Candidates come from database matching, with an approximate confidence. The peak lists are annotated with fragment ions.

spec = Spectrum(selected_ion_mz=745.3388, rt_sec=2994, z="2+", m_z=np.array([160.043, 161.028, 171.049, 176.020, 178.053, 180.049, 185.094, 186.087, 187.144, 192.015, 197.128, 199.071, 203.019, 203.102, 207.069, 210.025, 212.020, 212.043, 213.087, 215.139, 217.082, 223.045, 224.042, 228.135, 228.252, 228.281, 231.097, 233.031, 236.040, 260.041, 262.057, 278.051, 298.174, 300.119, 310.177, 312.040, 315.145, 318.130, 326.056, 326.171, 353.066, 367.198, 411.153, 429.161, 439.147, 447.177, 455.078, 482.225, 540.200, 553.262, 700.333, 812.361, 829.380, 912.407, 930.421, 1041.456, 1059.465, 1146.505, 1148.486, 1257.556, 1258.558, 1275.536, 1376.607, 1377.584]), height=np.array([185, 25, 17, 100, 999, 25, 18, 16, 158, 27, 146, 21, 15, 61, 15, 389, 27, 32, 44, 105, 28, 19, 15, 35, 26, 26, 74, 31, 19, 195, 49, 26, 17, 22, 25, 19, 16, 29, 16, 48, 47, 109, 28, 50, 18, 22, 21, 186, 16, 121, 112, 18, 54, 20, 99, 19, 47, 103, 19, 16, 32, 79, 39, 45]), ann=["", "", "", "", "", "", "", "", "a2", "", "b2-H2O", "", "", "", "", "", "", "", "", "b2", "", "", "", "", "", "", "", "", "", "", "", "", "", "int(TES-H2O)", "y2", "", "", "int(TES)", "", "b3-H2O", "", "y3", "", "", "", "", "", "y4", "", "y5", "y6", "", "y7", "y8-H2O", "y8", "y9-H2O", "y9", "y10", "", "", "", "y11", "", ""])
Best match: ITESETEFAN[Deamidated]GYK
Confidence: 99%
Alternative assignments: nothing close
Mods: deamidation on N10
Monoisotopic mass: 1488.6620 Da
Order not shown by the fragments: I1-T2, Y12-K13

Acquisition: Sample species: Temnothorax nylanderi. Protein digestion was performed with trypsin. The mass spectrometer used was Q Exactive HF, with HCD as the fragmentation method.